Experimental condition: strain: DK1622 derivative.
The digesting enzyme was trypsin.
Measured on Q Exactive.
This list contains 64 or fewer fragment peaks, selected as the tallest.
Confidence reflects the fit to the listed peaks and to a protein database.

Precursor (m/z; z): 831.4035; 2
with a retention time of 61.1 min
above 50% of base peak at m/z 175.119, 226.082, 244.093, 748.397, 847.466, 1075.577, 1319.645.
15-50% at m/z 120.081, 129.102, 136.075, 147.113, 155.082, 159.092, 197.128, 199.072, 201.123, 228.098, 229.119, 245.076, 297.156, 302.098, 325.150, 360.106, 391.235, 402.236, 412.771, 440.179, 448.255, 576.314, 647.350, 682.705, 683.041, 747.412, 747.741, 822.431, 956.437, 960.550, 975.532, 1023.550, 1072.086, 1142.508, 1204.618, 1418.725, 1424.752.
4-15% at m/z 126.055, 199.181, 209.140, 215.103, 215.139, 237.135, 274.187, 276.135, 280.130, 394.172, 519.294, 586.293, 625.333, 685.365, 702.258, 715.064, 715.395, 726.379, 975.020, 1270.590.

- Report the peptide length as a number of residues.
  Residues: 16.

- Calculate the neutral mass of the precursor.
  Neutral mass = 2 × (m/z − 1.00728) = 1660.792 Da.

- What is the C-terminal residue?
  K, lysine.

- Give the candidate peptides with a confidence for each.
  ENVDEDIVTAGAGPFK (near certain)

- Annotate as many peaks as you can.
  {"120.081": "immonium F", "129.102": "y(1)-H2O", "147.113": "y(1)", "155.082": "internal GP", "201.123": "internal VT", "215.103": "internal VD", "226.082": "b(2)-H2O", "229.119": "internal DI", "244.093": "b(2)", "245.076": "internal DE", "325.150": "b(3)-H2O", "360.106": "internal DED", "391.235": "y(3)", "440.179": "b(4)-H2O", "448.255": "y(4)", "519.294": "y(5)", "576.314": "y(6)", "647.350": "y(7)", "702.258": "b(6)", "748.397": "y(8)", "847.466": "y(9)", "960.550": "y(10)", "1075.577": "y(11)", "1204.618": "y(12)", "1319.645": "y(13)", "1418.725": "y(14)"}
Apparently also in the isolation window: GSTFQWDDTSTYVR [z=2] - y(1) 175.119, y(2) 274.187, y(5) 625.333, y(6) 726.379, y(8) 956.437, y(9) 1142.508